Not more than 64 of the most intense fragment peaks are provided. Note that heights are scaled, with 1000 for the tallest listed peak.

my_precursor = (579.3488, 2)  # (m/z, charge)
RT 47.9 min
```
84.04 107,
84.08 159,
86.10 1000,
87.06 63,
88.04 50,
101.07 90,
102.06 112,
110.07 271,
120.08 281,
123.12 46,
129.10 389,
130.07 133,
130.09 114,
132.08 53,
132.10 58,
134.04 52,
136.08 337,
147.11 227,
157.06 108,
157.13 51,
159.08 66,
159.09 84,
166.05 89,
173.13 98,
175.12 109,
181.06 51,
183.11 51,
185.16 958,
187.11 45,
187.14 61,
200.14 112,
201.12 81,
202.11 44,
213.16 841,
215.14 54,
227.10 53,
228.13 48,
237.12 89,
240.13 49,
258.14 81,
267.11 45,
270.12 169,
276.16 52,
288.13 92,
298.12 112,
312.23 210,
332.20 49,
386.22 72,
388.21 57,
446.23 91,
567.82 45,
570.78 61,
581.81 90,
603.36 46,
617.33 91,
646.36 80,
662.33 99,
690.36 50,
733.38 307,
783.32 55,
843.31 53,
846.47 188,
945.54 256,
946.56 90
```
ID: VIVISSINGQK [near certain, 99%]
Modified residues: none
Calculated mass: 1156.6816 Da
Error: +1.3 ppm
Bonds covered: 7 of 10
Observed mass: 1156.683 Da
Stretches of unproven order: V1-I2, S6-I7, G9-Q10
Labelled peaks:
147.11 → y1
332.20 → y3
446.23 → y4
646.36 → y6
733.38 → y7
846.47 → y8
945.54 → y9
213.16 → b2
312.23 → b3
129.10 → y1-H2O
130.09 → y1-NH3
258.14 → y2-NH3
185.16 → a2
173.13 → internal IS-CO
183.11 → internal IS-H2O
200.14 → internal IN-CO
201.12 → internal IS
228.13 → internal IN
84.04 → imm Q-NH3
84.08 → imm K-NH3
86.10 → imm L/I
87.06 → imm N
101.07 → imm Q

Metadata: The peptides come from proteins digested with trypsin. Mass spectrometer Q Exactive HF-X, fragmentation HCD.